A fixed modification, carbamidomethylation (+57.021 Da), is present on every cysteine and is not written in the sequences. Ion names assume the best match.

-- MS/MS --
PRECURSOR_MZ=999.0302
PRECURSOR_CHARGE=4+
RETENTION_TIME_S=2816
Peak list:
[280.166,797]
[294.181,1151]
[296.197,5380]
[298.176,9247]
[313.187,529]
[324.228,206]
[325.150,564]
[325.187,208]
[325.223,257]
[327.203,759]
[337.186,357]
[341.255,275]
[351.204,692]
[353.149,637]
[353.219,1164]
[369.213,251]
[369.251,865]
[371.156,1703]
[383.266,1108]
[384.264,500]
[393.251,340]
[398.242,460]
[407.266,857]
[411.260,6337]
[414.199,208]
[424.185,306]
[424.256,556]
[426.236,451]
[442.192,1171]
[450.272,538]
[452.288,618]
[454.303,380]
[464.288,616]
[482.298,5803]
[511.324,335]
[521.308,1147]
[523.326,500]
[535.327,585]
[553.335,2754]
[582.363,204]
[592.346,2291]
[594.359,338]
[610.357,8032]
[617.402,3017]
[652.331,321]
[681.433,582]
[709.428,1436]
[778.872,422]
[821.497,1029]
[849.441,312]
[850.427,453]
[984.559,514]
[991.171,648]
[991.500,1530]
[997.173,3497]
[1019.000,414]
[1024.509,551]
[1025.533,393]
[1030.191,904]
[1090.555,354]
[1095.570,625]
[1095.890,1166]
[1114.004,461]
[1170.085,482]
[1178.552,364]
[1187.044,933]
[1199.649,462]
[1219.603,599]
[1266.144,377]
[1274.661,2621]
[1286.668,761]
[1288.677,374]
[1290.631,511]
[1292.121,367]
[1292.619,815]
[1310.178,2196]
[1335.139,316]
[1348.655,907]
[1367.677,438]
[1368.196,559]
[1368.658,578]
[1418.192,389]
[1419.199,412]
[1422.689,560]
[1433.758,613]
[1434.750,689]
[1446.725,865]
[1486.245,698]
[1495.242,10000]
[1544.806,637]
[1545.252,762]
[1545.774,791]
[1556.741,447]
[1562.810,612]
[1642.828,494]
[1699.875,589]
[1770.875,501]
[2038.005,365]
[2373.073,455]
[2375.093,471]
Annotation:
| m/z | ion |
|---|---|
| 294.181 | y(2) +FK |
| 407.266 | y(3) +I |
| 617.402 | y(5) +PI |
| 821.497 | y(7) +GF |
| 984.559 | y(8) +Y |
| 1199.649 | y(10) +NT |
| 1286.668 | y(11) +S |
| 1433.758 | y(12) +F |
| 1562.810 | y(13) +E |
| 1699.875 | y(14) +H |
| 850.427 | y(14)++ |
| 1770.875 | y(15) +A |
| 1019.000 | y(17)++ +HE |
| 1274.661 | y(22)++ |
| 1310.178 | y(23)++ +A |
| 1367.677 | y(24)++ +D |
| 1418.192 | y(25)++ +T |
| 1446.725 | y(26)++ +G |
| 1495.242 | y(27)++ +P |
| 997.173 | y(27)+++ |
| 1030.191 | y(28)+++ +V |
| 1642.828 | y(30)++ +PV |
| 1095.570 | y(30)+++ |
| 298.176 | b(3) +(+42.01)-AIA |
| 411.260 | b(4) +I |
| 482.298 | b(5) +A |
| 553.335 | b(6) +A |
| 610.357 | b(7) +G |
| 709.428 | b(8) +V |
| 1544.806 | y(13)-H2O |
| 1545.774 | y(13)-NH3 |
| 1266.144 | y(22)-NH3++ |
| 1486.245 | y(27)-H2O++ |
| 280.166 | b(3)-H2O |
| 393.251 | b(4)-H2O |
| 464.288 | b(5)-H2O |
| 535.327 | b(6)-H2O |
| 592.346 | b(7)-H2O |
| 383.266 | a(4) |
| 454.303 | a(5) |
| 582.363 | a(7) |
| 681.433 | a(8) |
| 296.197 | internal VPV |
| 313.187 | internal IAAG |
| 324.228 | internal PII |
| 325.187 | internal AGVP |
| 327.203 | internal AIAA |
| 353.219 | internal GVPV |
| 369.251 | internal IAIA |
| 371.156 | internal PGTD |
| 442.192 | internal PGTDA |
| 450.272 | internal PVVPG |
| 1434.750 | y(12) isotope |
Top hit: (+42.01)-AIAIAAGVPVVPGTDAPITSLHEAHEFSNTYGFPIIFK
Confidence: 90%
Chemical formula: C187H282N44O53; Error: +4.8 ppm; Intensity explained: 78%; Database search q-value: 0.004; From protein: Pyruvate carboxylase, mitochondrial (PC, P11498); Residues: 157-194; Protein's organism: Homo sapiens; Residues the ladder does not order: A1-A3, P9-V10, P17-L21, H22-E23, N29-T30, G32-F33, P34-I35, F37-K38

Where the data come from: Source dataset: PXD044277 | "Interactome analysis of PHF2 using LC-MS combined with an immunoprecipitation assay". The material is from Homo sapiens. The sample: strain: HepG2; material: cells; genotype: overexpression of Flag/SBP-tagged PHF2; extract: streptavidin affinity pull-down; treatment: bait: Flag/SBP-PHF2. The proteins underwent trypsin digestion. The mass spectrometer used was Q Exactive, with HCD as the fragmentation method.